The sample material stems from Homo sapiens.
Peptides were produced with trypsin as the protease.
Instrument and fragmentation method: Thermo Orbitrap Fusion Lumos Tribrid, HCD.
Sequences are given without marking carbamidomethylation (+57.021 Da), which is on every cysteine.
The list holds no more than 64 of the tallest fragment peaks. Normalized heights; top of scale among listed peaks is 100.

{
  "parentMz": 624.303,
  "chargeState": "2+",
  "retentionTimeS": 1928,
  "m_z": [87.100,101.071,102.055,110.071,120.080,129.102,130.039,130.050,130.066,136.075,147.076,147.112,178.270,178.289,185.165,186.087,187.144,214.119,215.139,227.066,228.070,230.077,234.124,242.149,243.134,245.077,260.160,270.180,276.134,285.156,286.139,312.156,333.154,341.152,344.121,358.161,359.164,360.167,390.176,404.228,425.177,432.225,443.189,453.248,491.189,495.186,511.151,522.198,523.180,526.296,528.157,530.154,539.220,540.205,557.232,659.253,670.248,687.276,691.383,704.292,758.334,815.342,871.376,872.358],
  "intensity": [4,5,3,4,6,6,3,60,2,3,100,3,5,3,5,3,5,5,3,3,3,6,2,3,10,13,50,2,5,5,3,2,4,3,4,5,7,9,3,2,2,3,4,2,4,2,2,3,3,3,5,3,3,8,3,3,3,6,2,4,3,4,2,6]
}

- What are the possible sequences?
  GGVNDNFQGVLQ (high)

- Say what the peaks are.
  101.07 is imm. Q, 120.08 is imm. F, 130.05 is y1-NH3, 147.08 is y1, 186.09 is internal QG, 214.12 is b3, 230.08 is internal ND, 242.15 is y2-H2O, 243.13 is y2-NH3, 260.16 is y2, 270.18 is internal GVL, 276.13 is internal FQ, 285.16 is internal QGV, 333.15 is internal FQG, 344.12 is internal NDN, 390.18 is internal NFQ, 425.18 is b5-H2O, 432.23 is internal FQGV, 443.19 is b5, 491.19 is internal NDNF, 539.22 is b6-H2O, 540.21 is b6-NH3, 557.23 is b6, 687.28 is b7-NH3, 691.38 is y6, 704.29 is b7, 871.38 is b9-H2O, 872.36 is b9-NH3

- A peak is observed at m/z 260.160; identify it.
  Ion y2 is the peak at m/z 260.160: the last 2 residues (LQ), charge 1+.